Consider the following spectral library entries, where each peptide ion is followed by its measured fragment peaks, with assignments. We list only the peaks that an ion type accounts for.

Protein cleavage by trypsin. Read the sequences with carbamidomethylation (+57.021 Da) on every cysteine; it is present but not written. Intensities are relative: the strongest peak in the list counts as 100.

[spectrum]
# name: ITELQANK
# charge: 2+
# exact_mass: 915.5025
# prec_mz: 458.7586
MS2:
- 84.08[5] <immonium K-NH3>
- 86.10[100] <immonium L/I>
- 102.06[4] <immonium E>
- 129.10[16] <y1-H2O+>
- 147.11[4] <y1+>
- 187.14[30] <a2+>
- 197.13[12] <b2-H2O+>
- 215.14[18] <b2+>
- 261.16[4] <y2+>
- 332.19[12] <y3+>
- 573.33[6] <y5+>
Match probability: 98%